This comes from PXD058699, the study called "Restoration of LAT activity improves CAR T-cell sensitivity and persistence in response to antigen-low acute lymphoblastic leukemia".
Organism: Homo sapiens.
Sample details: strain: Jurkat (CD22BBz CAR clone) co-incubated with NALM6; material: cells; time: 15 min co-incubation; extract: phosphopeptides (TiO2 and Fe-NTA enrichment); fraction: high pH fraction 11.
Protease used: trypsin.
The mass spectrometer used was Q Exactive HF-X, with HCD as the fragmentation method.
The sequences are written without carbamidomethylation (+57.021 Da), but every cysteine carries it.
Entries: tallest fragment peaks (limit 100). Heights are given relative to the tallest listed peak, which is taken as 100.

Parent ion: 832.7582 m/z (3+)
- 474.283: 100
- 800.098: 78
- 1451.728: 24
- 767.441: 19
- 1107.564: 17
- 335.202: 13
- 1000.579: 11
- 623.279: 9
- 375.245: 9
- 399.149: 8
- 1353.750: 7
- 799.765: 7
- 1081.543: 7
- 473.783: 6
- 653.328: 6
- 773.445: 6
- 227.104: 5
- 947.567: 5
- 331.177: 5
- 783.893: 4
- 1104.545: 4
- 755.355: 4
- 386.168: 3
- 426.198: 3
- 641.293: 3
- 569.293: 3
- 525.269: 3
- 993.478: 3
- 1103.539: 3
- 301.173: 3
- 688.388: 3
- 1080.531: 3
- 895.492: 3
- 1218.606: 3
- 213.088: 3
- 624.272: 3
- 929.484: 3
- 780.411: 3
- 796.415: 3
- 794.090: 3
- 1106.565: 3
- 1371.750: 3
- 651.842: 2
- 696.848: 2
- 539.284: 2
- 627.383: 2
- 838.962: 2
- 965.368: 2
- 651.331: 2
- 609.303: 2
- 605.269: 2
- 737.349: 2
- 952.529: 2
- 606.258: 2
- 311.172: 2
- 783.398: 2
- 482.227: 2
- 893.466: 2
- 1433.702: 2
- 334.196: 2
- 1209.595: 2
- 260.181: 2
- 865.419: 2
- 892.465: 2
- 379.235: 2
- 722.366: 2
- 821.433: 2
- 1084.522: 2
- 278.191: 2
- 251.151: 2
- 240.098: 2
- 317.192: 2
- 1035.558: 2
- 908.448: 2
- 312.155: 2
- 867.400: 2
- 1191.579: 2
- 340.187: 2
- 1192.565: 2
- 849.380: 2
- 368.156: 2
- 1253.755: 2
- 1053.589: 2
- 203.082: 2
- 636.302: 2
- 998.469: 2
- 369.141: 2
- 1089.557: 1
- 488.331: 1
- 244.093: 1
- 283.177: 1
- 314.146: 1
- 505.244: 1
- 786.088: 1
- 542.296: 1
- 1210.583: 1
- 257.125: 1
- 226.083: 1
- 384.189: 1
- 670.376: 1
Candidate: S(+79.97)R(+6.02)S(+79.97)PLLVTVVESDPR(+6.02)PQGQPR(+6.02) 90%
PTMs: phosphorylation on S1, a heavy SILAC label on R2, phosphorylation on S3, a heavy SILAC label on R15 and a heavy SILAC label on R21
Formula: C81[13C]18H170N32O38P2
Precursor mass error: +3.8 ppm
Share of listed intensity explained: 49%
Backbone bonds with an ion: 7 of 20
Organism: Homo sapiens
Precursor neutral mass: 2495.253 Da
Stretches of unproven order: S1-S3, P4-L5, V7-V10, E11-D13, P14-R15, P16-Q19, P20-R21
Matched peaks:
213.088,DP internal
260.181,y2-H2O
278.191,y2
314.146,QGQ internal
399.149,b3-H3PO4
474.283,y8++
670.376,PR(+6.02)PQGQ internal
688.388,y6
722.366,b6-H3PO4
780.411,y14-H2O++
800.098,p-H3PO4+++
821.433,b7-H3PO4
838.962,y15++
895.492,y16++
947.567,y8
1000.579,y18++
1218.606,b10
1451.728,b13-H3PO4